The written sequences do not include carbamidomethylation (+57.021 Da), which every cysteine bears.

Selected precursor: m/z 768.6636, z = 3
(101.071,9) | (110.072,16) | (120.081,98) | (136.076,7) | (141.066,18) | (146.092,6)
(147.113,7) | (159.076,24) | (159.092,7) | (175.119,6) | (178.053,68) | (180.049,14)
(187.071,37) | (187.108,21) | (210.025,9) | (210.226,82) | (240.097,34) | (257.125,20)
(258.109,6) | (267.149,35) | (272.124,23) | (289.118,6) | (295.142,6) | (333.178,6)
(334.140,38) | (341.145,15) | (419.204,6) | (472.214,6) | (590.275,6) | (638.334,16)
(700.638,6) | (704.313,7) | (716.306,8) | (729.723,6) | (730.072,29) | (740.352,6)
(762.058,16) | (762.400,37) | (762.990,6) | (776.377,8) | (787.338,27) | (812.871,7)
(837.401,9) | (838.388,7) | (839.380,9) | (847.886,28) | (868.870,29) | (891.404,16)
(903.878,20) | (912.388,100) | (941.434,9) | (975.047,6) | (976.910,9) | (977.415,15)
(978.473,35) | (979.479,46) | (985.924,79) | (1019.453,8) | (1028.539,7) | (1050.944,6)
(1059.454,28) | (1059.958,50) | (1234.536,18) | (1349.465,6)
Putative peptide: GEFFSYSDHSQQDSVQEGEK
Certainty: near certain
Molecular formula: C98H138N26O39
Calculated mass: 2302.9614 Da
Matched intensity: 58%
From protein: Zinc finger protein 473 (ZNF473, Q8WTR7)
Organism: Homo sapiens
Precursor neutral mass: 2302.969 Da
Residues whose order the peaks leave open: G1-E2, S7-H9, S10-Q11, S14-V15, Q16-E17, G18-E19
Annotation: 101.071 -> imm(Q), 110.072 -> imm(H), 120.081 -> imm(F), 136.076 -> imm(Y), 147.113 -> y1, 159.076 -> a2, 187.071 -> b2, 187.108 -> int. SV, 240.097 -> int. QE-H2O, 257.125 -> int. QQ, 258.109 -> int. QE, 267.149 -> int. FF-CO, 295.142 -> int. FF, 333.178 -> y3, 334.140 -> b3, 590.275 -> y5, 762.990 -> p-NH3 3+, 776.377 -> y7, 787.338 -> y14 2+, 868.870 -> y15 2+, 891.404 -> y8, 903.878 -> y16-NH3 2+, 912.388 -> y16 2+, 976.910 -> y17-H2O 2+, 977.415 -> y17-H2O 2+ isotope, 985.924 -> y17 2+, 1019.453 -> y9, 1050.944 -> y18-NH3 2+, 1059.454 -> y18 2+, 1059.958 -> y18 2+ isotope, 1234.536 -> y11

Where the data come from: Sample species: Homo sapiens. Experimental condition: strain: U2OS; material: cells; method: Q Exactive HF. The proteins were cleaved with trypsin. Fragmentation mode: HCD.